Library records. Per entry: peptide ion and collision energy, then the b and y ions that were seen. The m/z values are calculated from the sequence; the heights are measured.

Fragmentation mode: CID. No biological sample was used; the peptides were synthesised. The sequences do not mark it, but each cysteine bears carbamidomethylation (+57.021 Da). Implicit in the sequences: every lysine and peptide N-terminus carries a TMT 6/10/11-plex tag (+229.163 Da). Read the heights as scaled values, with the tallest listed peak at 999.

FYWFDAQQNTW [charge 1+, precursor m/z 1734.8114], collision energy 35
540.3019 70 b2
726.3813 160 b3
873.4497 190 b4
988.4766 999 b5
1059.5138 250 b6
1187.5723 410 b7
1195.5167 20 y9
1315.6309 330 b8
1358.5801 20 y10
1429.6738 360 b9
1530.7214 360 b10

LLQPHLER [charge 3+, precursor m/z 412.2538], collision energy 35
175.1190 160 y1
277.6559 160 y4^2
304.1616 150 y2
326.1823 999 y5^2
343.2543 190 b1
390.2116 100 y6^2
417.2456 350 y3
446.7536 20 y7^2
456.3383 559 b2
466.3000 100 b6^2
530.8213 180 b7^2
554.3045 360 y4
584.3969 969 b3
651.3573 699 y5
681.4497 30 b4

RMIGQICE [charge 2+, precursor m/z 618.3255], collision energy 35
308.0911 515 y2
344.2123 147 b4^2
386.2713 158 b1
408.2416 610 b5^2
421.1751 116 y3
464.7836 473 b6^2
517.3118 137 b2
544.7990 999 b7^2
549.2337 84 y4
606.2552 84 y5
630.3959 158 b3
687.4174 105 b4
719.3392 53 y6
815.4759 452 b5
850.3798 32 y7
928.5600 484 b6
1088.5906 11 b7

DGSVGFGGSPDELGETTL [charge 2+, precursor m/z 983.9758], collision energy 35
334.1973 74 y3
345.1971 222 b1
402.2186 74 b2
489.2506 185 b3
520.2613 148 y5
588.3190 629 b4
633.3454 148 y6
645.3405 148 b5
762.3880 74 y7
792.4089 999 b6
849.4304 333 b7
877.4149 74 y8
906.4518 444 b8
974.4677 962 y9
993.4839 814 b9
1061.4998 333 y10
1090.5366 74 b10
1118.5211 222 y11
1175.5426 703 y12
1205.5636 111 b11
1322.6111 74 y13
1334.6062 370 b12
1379.6326 370 y14
1447.6903 740 b13
1478.7009 37 y15
1504.7117 111 b14
1622.7544 185 y17
1633.7543 296 b15
1734.8020 74 b16

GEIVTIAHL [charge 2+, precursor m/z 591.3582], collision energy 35
269.1608 170 y2
340.1979 60 y3
416.2343 20 b2
453.2820 20 y4
525.8109 999 b8^2
529.3184 30 b3
554.3297 40 y5
628.3867 60 b4
729.4344 110 b5
842.5185 180 b6
895.5247 30 y8
913.5556 699 b7

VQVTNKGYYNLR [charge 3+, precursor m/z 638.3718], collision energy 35
288.2030 20 y2
329.2386 200 b1
402.2459 20 y3
457.2972 190 b2
556.3656 140 b3
565.3093 370 y4
571.8296 90 y7^2
593.3714 230 b7^2
628.8511 60 y8^2
657.4133 50 b4
674.9031 509 b8^2
679.3749 270 y9^2
728.3726 150 y5
756.4348 320 b9^2
771.4562 60 b5
785.3940 270 y6
792.9384 839 y11^2
813.4562 999 b10^2
869.9982 360 b11^2
1256.6949 10 y8
1357.7426 30 y9

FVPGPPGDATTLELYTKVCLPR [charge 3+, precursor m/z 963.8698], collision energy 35
377.2386 150 b1
476.3070 240 b2
545.2864 40 y4
551.8339 30 y7^2
573.3598 10 b3
630.3813 40 b4
633.3655 20 y8^2
644.3549 40 y5
689.9075 50 y9^2
727.4340 20 b5
754.4288 90 y10^2
810.9709 100 y11^2
824.4868 20 b6
861.4947 40 y12^2
881.5082 30 b7
912.0186 90 y13^2
947.5371 110 y14^2
996.5352 50 b8
1001.6127 20 y6
1005.0506 10 y15^2
1033.5613 20 y16^2
1067.5723 30 b9
1082.0876 40 y17^2
1102.6604 50 y7
1123.6273 50 b17^2
1130.6140 140 y18^2
1159.1248 50 y19^2
1168.6200 30 b10
1173.1615 60 b18^2
1207.6512 999 y20^2
1253.1768 20 b19^2
1257.1854 130 y21^2
1265.7238 70 y8
1269.6677 10 b11
1309.7189 90 b20^2
1358.2452 30 b21^2
1378.8079 20 y9
1507.8503 30 y10
1511.7943 10 b13
1620.9344 10 y11
1721.9822 10 y12
1894.0669 20 y14

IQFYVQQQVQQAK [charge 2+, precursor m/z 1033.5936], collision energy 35
343.2543 190 b1
376.2757 300 y1
447.3128 320 y2
471.3128 450 b2
575.3714 310 y3
593.8407 10 y8^2
618.3813 539 b3
703.4300 509 y4
781.4446 999 b4
802.4984 430 y5
862.4701 20 y12^2
880.5130 899 b5
930.5570 450 y6
1008.5716 579 b6
1058.6156 370 y7
1136.6301 390 b7
1186.6742 789 y8
1264.6887 470 b8
1285.7426 629 y9
1363.7572 470 b9
1448.8059 440 y10
1491.8157 260 b10
1595.8743 290 y11
1619.8743 170 b11
1690.9114 230 b12
1723.9329 300 y12

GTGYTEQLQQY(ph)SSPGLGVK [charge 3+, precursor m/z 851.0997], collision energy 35
376.2757 367 y1
388.2393 11 b2
400.2656 459 y6^2
443.7816 46 y7^2
445.2608 11 b3
475.3441 126 y2
487.2976 34 y8^2
532.3656 563 y3
608.3242 57 b4
608.8124 46 y9^2
645.4497 92 y4
672.8417 115 y10^2
702.4711 103 y5
709.3718 69 b5
736.8710 103 y11^2
793.4131 103 y12^2
799.5239 999 y6
838.4144 80 b6
886.5559 149 y7
921.9636 23 y14^2
966.4730 149 b7
972.4875 46 y15^2
973.5880 218 y8
1054.0192 11 y16^2
1079.5570 402 b8
1082.5299 11 y17^2
1207.6156 287 b9
1216.6177 57 y9
1335.6742 69 b10
1344.6761 23 y10
1578.7039 34 b11
1665.7358 23 b12
1752.7679 149 b13

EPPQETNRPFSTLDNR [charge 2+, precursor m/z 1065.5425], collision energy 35
359.2128 40 b1
807.4097 10 b12^2
810.4195 40 b5
837.9133 10 y14^2
886.4398 999 y15^2
921.4652 40 b14^2
949.4738 60 y8
978.4866 70 b15^2
1025.5101 30 b7
1181.6112 30 b8
1320.6655 20 y11
1771.8722 20 y15
1841.9231 350 b14
1955.9661 20 b15

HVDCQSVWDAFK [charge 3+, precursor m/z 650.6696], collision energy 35
297.6943 10 y3^2
371.1812 40 b4^2
376.2757 440 y1
435.2105 90 b5^2
448.2474 110 y5^2
466.2975 30 b2
478.7265 160 b6^2
523.3442 679 y2
528.2607 270 b7^2
541.2976 210 y7^2
581.3245 50 b3
594.3813 420 y3
605.3269 180 y8^2
621.3004 539 b8^2
678.8138 929 b9^2
685.3422 40 y9^2
709.4082 420 y4
714.3324 999 b10^2
741.3551 60 b4
742.8557 30 y10^2
787.8666 250 b11^2
792.3899 20 y11^2
869.4137 40 b5
895.4875 480 y5
956.4457 60 b6
994.5559 20 y6
1055.5142 190 b7
1081.5880 10 y7

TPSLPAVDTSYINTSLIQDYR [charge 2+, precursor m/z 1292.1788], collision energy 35
453.2092 30 y3
515.3027 170 b3
581.2678 80 y4
611.8250 20 y10^2
628.3867 440 b4
694.3519 70 y5
725.4395 20 b5
796.4766 120 b6
807.4359 60 y6
894.4680 120 y7
895.5450 180 b7
929.9627 10 y16^2
978.4891 50 y17^2
995.5156 110 y8
1010.5720 639 b8
1035.0311 20 y18^2
1109.5586 270 y9
1111.6196 60 b9
1127.0735 130 y20^2
1198.6517 50 b10
1222.6426 170 y10
1361.7150 80 b11
1385.7059 130 y11
1472.7380 140 y12
1474.7991 150 b12
1573.7856 989 y13
1588.8420 60 b13
1688.8126 380 y14
1689.8896 240 b14
1776.9218 30 b15
1787.8810 120 y15
1858.9181 60 y16
1890.0057 40 b16
1955.9709 999 y17

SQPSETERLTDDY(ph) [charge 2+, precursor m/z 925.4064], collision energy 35
317.2022 20 b1
445.2608 90 b2
492.1014 10 y3
572.7935 120 b8^2
593.1490 20 y4
629.3456 80 b4
679.8593 80 b10^2
706.2332 20 y5
737.3727 759 b11^2
758.3882 110 b5
794.8862 999 b12^2
859.4359 80 b6
862.3342 160 y6
988.4785 70 b7
1092.4246 50 y8
1144.5796 60 b8
1257.6637 30 b9
1308.4991 20 y10
1405.5519 120 y11

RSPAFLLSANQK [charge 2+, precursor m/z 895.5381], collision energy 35
376.2757 110 y1
386.2713 120 b1
445.2689 10 y6^2
473.3033 60 b2
501.8109 20 y7^2
504.3343 80 y2
551.3345 20 b8^2
610.8636 10 y9^2
618.3773 120 y3
641.3932 60 b4
643.8746 30 b10^2
689.4144 120 y4
702.9061 40 y11^2
707.9039 60 b11^2
776.4464 280 y5
788.4617 999 b5
889.5305 70 y6
901.5457 40 b6
1002.6145 90 y7
1014.6298 170 b7
1101.6617 60 b8
1149.6830 60 y8
1172.6989 60 b9
1286.7418 80 b10
1317.7728 330 y10
1404.8048 250 y11
1414.8004 120 b11